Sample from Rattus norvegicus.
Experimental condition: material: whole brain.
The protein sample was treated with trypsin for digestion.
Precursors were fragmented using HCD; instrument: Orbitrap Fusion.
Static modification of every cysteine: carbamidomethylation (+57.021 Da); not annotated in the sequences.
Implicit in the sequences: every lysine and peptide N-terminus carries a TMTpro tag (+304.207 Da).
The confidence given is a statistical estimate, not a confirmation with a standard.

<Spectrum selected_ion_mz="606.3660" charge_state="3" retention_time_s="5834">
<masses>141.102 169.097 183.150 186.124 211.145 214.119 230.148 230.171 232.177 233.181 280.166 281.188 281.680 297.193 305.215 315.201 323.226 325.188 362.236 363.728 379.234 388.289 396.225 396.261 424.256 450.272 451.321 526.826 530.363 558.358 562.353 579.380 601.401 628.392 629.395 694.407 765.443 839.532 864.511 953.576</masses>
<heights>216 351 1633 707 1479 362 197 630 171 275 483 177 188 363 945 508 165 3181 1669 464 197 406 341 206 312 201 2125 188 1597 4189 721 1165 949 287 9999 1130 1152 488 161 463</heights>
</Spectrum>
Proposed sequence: GPVAPLNVADQK
Est. probability: 99%
Modifications: only the fixed ones
Molecular formula: C69[13C]14H139N17[15N]4O23
Theoretical neutral mass: 1816.0704 Da
Precursor error: +3.2 ppm
Bond coverage: 9 of 11
Neutral mass: 1816.076 Da
Order taken from the database: P2-V3, P5-L6
Interpreted peaks: 451.321 (y1) | 579.380 (y2) | 694.407 (y3) | 765.443 (y4) | 864.511 (y5) | 362.236 (b1) | 558.358 (b3) | 629.395 (b4) | 839.532 (b6) | 953.576 (b7) | 562.353 (y2-NH3) | 281.680 (y2-NH3^2) | 530.363 (a3) | 601.401 (a4) | 141.102 (int(AP-CO)) | 169.097 (int(AP)) | 183.150 (int(PL-CO)) | 186.124 (int(NV-CO)) | 211.145 (int(PL)) | 214.119 (int(NV)) | 325.188 (int(PLN)) | 396.225 (int(APLN)) | 424.256 (int(PLNV)) | 305.215 (whole tag)